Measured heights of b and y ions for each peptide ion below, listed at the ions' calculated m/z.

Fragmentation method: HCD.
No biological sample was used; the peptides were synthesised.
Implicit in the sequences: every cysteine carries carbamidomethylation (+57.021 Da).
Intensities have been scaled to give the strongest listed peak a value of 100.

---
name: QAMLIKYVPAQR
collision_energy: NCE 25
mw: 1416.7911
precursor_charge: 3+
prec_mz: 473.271
mz: [175.119, 200.103, 236.137, 285.672, 303.178, 331.143, 367.203, 374.215, 424.739, 431.251, 444.228, 471.267, 474.273, 487.793, 544.335, 557.312, 558.318, 570.336, 609.855, 645.374, 685.407, 733.399, 848.470, 861.494, 947.538, 974.578]
rel_int: [2, 3, 27, 1, 2, 2, 1, 6, 1, 5, 2, 100, 1, 2, 4, 2, 1, 9, 12, 5, 1, 13, 3, 2, 1, 1]
assignment: ["y1", "b2", "y4²⁺", "y5²⁺", "y2", "b3", "y6²⁺", "y3", "b7²⁺", "y7²⁺", "b4", "y4", "b8²⁺", "y8²⁺", "y9²⁺", "b5", "b10²⁺", "y5", "y10²⁺", "y11²⁺", "b6", "y6", "b7", "y7", "b8", "y8"]

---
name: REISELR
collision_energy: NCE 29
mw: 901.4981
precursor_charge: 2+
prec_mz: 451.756
mz: [175.119, 286.151, 288.203, 486.267, 615.310, 617.362, 728.394, 746.404]
rel_int: [54, 6, 100, 6, 87, 17, 19, 15]
assignment: ["y1", "b2", "y2", "b4", "b5", "y5", "b6", "y6"]

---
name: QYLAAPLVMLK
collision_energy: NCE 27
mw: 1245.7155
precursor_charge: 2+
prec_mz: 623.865
mz: [147.113, 260.197, 292.129, 350.725, 391.237, 405.213, 700.443, 771.480, 842.517, 955.601, 987.533, 1118.664]
rel_int: [26, 11, 32, 6, 15, 17, 100, 65, 91, 65, 13, 11]
assignment: ["y1", "y2", "b2", "y6²⁺", "y3", "b3", "y6", "y7", "y8", "y9", "b9", "y10"]

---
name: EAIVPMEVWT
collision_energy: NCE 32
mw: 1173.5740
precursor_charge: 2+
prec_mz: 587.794
mz: [120.066, 201.087, 306.145, 314.171, 413.239, 641.333, 762.349, 770.375, 861.417, 869.444]
rel_int: [4, 100, 8, 80, 9, 2, 6, 8, 2, 3]
assignment: ["y1", "b2", "y2", "b3", "b4", "b6", "y6", "b7", "y7", "b8"]

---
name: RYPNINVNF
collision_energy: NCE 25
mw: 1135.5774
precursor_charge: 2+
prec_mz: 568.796
mz: [166.086, 280.129, 320.172, 322.679, 379.198, 379.701, 417.224, 429.235, 486.257, 493.241, 531.267, 644.352, 758.394, 817.420, 857.463, 971.506]
rel_int: [23, 52, 15, 9, 6, 38, 1, 30, 5, 3, 33, 44, 96, 3, 100, 34]
assignment: ["y1", "y2", "b2", "b5²⁺", "y3", "b6²⁺", "b3", "b7²⁺", "b8²⁺", "y4", "b4", "b5", "b6", "y7", "b7", "b8"]

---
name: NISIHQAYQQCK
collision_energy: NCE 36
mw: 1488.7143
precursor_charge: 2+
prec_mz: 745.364
mz: [147.113, 228.134, 307.143, 315.166, 531.743, 726.324, 797.361, 1062.479]
rel_int: [28, 100, 73, 31, 38, 31, 42, 36]
assignment: ["y1", "b2", "y2", "b3", "y8²⁺", "y5", "y6", "y8"]

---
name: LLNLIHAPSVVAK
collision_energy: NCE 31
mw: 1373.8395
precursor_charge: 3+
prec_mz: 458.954
mz: [147.113, 218.150, 227.175, 341.218, 404.737, 461.279, 517.821, 574.843, 579.356, 600.372, 631.385, 671.409, 808.468, 921.552]
rel_int: [81, 44, 66, 74, 83, 43, 17, 100, 16, 100, 86, 75, 96, 24]
assignment: ["y1", "y2", "b2", "b3", "y8²⁺", "y9²⁺", "y10²⁺", "y11²⁺", "b11²⁺", "y6", "y12²⁺", "y7", "y8", "y9"]

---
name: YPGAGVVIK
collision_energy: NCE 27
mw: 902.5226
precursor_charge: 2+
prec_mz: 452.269
mz: [147.113, 260.197, 261.123, 293.700, 318.145, 359.265, 370.737, 389.182, 446.203, 458.334, 515.355, 545.272, 586.392, 643.414, 740.466, 757.424]
rel_int: [5, 3, 5, 1, 1, 2, 100, 1, 1, 1, 3, 1, 3, 29, 18, 1]
assignment: ["y1", "y2", "b2", "y6²⁺", "b3", "y3", "y8²⁺", "b4", "b5", "y4", "y5", "b6", "y6", "y7", "y8", "b8"]

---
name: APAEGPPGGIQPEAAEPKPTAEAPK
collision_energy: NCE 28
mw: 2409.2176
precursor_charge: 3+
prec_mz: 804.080
mz: [147.113, 169.097, 240.134, 244.166, 258.145, 315.203, 369.177, 426.198, 469.769, 523.251, 605.327, 677.325, 713.383, 718.375, 734.347, 782.404, 838.946, 847.431, 867.457, 895.968, 938.531, 944.494, 975.489, 993.021, 1021.531, 1086.053, 1121.571, 1138.610, 1435.743, 1472.702]
rel_int: [10, 53, 30, 41, 6, 13, 47, 34, 21, 9, 6, 5, 22, 28, 23, 11, 8, 49, 13, 9, 44, 57, 55, 100, 65, 15, 23, 10, 19, 9]
assignment: ["y1", "b2", "b3", "y2", "y5²⁺", "y3", "b4", "b5", "y9²⁺", "b6", "y12²⁺", "b8", "y7", "y14²⁺", "b9", "y15²⁺", "y16²⁺", "b10", "y17²⁺", "y18²⁺", "y9", "y19²⁺", "b11", "y20²⁺", "y21²⁺", "y22²⁺", "y23²⁺", "y11", "y14", "b16"]

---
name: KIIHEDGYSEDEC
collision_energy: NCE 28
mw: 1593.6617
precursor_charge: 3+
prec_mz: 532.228
mz: [179.048, 242.186, 246.668, 308.091, 311.190, 355.270, 368.703, 397.214, 423.118, 478.745, 492.329, 522.261, 586.783, 621.372, 644.296, 708.818, 736.399, 793.420, 956.484, 1043.516, 1172.558, 1287.585]
rel_int: [100, 2, 1, 4, 1, 5, 1, 2, 1, 8, 6, 11, 8, 2, 30, 6, 2, 2, 8, 3, 2, 3]
assignment: ["y1", "b2", "b4²⁺", "y2", "b5²⁺", "b3", "b6²⁺", "b7²⁺", "y3", "b8²⁺", "b4", "b9²⁺", "b10²⁺", "b5", "b11²⁺", "b12²⁺", "b6", "b7", "b8", "b9", "b10", "b11"]

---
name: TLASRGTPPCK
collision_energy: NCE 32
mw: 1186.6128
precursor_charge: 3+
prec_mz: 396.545
mz: [147.113, 215.139, 251.128, 293.669, 307.143, 404.196, 408.213, 451.729, 487.248, 501.249, 529.309, 543.790, 586.331, 602.297, 687.378, 784.431, 815.419, 902.451, 973.488]
rel_int: [22, 12, 2, 1, 9, 19, 1, 10, 100, 29, 1, 18, 11, 1, 1, 1, 1, 1, 1]
assignment: ["y1", "b2", "y4²⁺", "b6²⁺", "y2", "y3", "y7²⁺", "y8²⁺", "y9²⁺", "y4", "b5", "y10²⁺", "b6", "y5", "b7", "b8", "y7", "y8", "y9"]

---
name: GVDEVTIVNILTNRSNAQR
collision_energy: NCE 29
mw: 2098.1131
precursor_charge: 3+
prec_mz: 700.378
mz: [157.097, 175.119, 272.124, 401.167, 473.744, 500.235, 530.286, 586.828, 601.283, 643.850, 693.384, 714.367, 749.926, 800.450, 849.984, 914.505, 963.008, 972.019]
rel_int: [9, 2, 10, 11, 3, 4, 2, 2, 2, 9, 32, 1, 24, 100, 31, 12, 3, 37]
assignment: ["b2", "y1", "b3", "b4", "y8²⁺", "b5", "y9²⁺", "y10²⁺", "b6", "y11²⁺", "y12²⁺", "b7", "y13²⁺", "y14²⁺", "y15²⁺", "y16²⁺", "b18²⁺", "y17²⁺"]

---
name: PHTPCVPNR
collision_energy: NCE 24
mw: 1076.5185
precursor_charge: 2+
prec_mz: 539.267
mz: [175.119, 235.119, 336.167, 386.215, 485.283, 490.740, 645.314, 742.366, 843.414]
rel_int: [16, 100, 28, 3, 2, 27, 2, 82, 70]
assignment: ["y1", "b2", "b3", "y3", "y4", "y8²⁺", "y5", "y6", "y7"]

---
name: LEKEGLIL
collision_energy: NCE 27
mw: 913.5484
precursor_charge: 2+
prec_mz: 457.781
mz: [132.102, 243.134, 245.186, 335.692, 371.229, 392.234, 500.271, 544.334, 557.293, 670.377, 672.429, 783.461, 801.472]
rel_int: [56, 21, 31, 6, 5, 6, 4, 2, 9, 100, 63, 52, 45]
assignment: ["y1", "b2", "y2", "b6²⁺", "b3", "b7²⁺", "b4", "y5", "b5", "b6", "y6", "b7", "y7"]